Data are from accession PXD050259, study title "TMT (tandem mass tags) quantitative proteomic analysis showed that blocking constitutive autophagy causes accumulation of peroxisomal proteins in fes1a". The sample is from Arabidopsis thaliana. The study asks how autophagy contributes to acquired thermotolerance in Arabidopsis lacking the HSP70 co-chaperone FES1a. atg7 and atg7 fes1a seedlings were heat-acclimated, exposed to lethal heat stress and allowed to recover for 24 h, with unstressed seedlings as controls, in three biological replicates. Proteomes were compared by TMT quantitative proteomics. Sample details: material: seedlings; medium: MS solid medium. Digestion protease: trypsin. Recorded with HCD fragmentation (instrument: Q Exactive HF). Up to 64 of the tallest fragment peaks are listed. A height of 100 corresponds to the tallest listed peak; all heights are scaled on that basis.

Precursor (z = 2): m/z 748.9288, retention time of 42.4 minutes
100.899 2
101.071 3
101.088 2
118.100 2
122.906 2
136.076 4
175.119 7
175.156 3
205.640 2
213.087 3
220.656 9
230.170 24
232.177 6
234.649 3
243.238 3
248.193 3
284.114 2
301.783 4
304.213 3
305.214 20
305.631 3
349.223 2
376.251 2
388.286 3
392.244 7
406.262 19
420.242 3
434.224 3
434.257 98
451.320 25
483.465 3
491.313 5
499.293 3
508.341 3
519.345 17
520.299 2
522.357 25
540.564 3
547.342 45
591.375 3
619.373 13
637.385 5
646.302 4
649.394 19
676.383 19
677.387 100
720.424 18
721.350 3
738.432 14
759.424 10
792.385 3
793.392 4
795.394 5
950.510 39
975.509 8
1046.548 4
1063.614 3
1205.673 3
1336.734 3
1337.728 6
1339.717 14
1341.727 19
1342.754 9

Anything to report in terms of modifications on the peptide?
Affirmative: a TMTpro tag on the N-terminus and a TMTpro tag on K8.

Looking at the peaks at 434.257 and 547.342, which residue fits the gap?
The distance between the peaks is 113.085, which fits the residue mass of leucine or isoleucine (L/I), 113.084.

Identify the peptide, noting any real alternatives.
[+304.2071]-EIPDTDAK[+304.2071]
Certainty: 0.99

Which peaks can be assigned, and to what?
213.087 int(PD)
305.214 intact tag
406.262 a(1)
434.257 b(1)
451.320 y(1)
519.345 a(2)
522.357 y(2)
547.342 b(2)
619.373 y(3)-H2O
637.385 y(3)
720.424 y(4)-H2O
738.432 y(4)
759.424 b(4)
950.510 y(6)

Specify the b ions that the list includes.
b1, b2 and b4.

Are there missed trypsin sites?
No, none.

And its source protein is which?
Calreticulin-1 (CRT1, O04151), residues 245 to 252 (other genes whose proteins hold it: 6).

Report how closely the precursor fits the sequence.
The theoretical value, m/z 748.9262, yields a relative error of +3.4 ppm.